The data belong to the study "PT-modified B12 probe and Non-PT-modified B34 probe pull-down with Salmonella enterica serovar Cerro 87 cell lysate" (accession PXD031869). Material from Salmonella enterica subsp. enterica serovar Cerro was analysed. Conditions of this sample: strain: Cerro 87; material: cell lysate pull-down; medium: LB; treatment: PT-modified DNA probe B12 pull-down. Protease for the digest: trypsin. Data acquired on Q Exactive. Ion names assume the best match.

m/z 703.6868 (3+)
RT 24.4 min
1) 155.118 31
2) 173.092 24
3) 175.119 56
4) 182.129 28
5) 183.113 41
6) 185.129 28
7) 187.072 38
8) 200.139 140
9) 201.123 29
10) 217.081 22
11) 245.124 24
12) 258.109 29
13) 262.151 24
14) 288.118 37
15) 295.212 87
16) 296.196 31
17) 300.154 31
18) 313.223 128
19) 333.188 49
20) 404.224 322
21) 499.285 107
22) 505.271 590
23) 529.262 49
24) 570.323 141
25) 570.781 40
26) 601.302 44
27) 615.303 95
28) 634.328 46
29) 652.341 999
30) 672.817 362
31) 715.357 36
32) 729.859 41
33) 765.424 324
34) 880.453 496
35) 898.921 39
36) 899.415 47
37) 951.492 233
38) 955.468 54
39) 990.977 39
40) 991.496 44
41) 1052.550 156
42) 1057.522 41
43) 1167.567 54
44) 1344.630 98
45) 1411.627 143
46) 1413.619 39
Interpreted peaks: 175.119 [y1 +R], 262.151 [y2 +S], 333.188 [y3 +A], 404.224 [y4 +A], 505.271 [y5 +T], 652.341 [y6 +F], 765.424 [y7 +I], 880.453 [y8 +D], 951.492 [y9 +A], 1052.550 [y10 +T], 1167.567 [y11 +D], 1411.627 [y13 +DE], 898.921 [y17^2+], 955.468 [y18^2+ +I], 990.977 [y19^2+ +A], 200.139 [b2 +KA], 313.223 [b3 +I], 499.285 [b5 +GE], 570.323 [b6 +A], 1057.522 [b10], 529.262 [b10^2+], 615.303 [b12^2+ +TA], 1344.630 [b13 +D], 672.817 [b13^2+], 245.124 [y2-NH3], 634.328 [y6-H2O], 182.129 [b2-H2O], 183.113 [b2-NH3], 295.212 [b3-H2O], 296.196 [b3-NH3], 570.781 [b11-H2O^2+], 173.092 [internal TA], 185.129 [internal AI], 187.072 [internal GE], 217.081 [internal DT], 258.109 [internal GEA], 288.118 [internal DTA], 300.154 [internal IGE], 899.415 [y17^2+ iso1]
Candidate: KAIGEAKDEDTADIFTAASR
Reliability: 0.99
Chemical formula: C89H145N25O34 | Calculated mass: 2108.0386 Da | Explained intensity: 95% | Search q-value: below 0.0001 | Residues the ladder does not order: G4-E5, D8-E9